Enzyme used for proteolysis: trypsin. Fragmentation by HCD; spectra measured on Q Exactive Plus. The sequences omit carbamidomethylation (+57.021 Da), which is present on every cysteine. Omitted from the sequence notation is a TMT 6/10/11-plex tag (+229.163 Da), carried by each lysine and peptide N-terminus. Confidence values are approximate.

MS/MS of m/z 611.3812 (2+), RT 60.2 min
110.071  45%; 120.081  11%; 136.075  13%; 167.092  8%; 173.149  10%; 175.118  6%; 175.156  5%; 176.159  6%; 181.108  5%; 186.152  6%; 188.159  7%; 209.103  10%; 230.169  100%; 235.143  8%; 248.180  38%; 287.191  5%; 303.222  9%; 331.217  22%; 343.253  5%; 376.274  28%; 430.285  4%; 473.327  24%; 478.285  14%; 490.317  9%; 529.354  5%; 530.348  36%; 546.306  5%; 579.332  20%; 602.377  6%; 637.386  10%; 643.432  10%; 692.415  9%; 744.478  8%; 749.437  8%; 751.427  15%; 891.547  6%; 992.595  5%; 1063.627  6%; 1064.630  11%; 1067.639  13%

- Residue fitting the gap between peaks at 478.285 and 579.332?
  Spacing 101.047 -> threonine (T), residue mass 101.048.

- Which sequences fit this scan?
  TFTIGPK
Confidence in the match: 0.99

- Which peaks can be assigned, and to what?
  {"whole tag": 230.169, "y3": 530.348, "y1": 376.274, "y2": 473.327, "b1": 331.217, "b3": 579.332, "b2": 478.285, "imm(F)": 120.081, "y4": 643.432, "b4": 692.415, "a1": 303.222, "y5": 744.478, "b5": 749.437, "parent-H2O^2": 602.377, "y6": 891.547}

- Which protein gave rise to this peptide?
  WD repeat-containing protein 75 (Wdr75, Q3U821), residues 94 to 100.

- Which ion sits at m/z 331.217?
  That's b1 at m/z 331.217, in other words the first residue (T), charge 1+.

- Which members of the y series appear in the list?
  y1, y2, y3, y4, y5 and y6.